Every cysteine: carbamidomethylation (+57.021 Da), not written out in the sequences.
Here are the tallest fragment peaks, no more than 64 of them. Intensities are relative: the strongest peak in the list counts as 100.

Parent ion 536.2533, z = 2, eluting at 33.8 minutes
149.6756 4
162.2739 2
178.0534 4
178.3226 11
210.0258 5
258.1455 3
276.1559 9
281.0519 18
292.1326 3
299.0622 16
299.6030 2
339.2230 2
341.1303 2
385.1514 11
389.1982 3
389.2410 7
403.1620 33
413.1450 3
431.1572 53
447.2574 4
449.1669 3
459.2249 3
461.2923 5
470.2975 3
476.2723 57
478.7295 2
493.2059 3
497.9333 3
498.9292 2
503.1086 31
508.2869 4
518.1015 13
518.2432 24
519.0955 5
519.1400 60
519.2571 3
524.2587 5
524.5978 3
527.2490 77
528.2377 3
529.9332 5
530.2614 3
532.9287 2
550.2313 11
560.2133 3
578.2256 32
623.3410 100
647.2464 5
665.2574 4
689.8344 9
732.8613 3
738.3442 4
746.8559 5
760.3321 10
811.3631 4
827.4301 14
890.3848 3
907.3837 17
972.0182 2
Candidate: EDGFFSLEK
Reliability: high
Matched intensity: 51%; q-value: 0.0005
Annotation:
m/z 258.15: y2-H2O
m/z 276.16: y2
m/z 389.24: y3
m/z 431.16: b4-H2O
m/z 449.17: b4
m/z 476.27: y4
m/z 527.25: precursor-H2O²⁺
m/z 578.23: b5-H2O
m/z 623.34: y5
m/z 665.26: b6-H2O
m/z 827.43: y7
m/z 907.38: b8-H2O

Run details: Sample organism: Staphylococcus aureus. Sample conditions: strain: USA300 JE2; material: cells; medium: tryptic soy agar with 100 mM MgCl2; time: 24 h growth; extract: streptavidin enrichment of probe-labelled proteins. enzyme=trypsin. Instrument = LTQ Orbitrap; fragmentation = CID.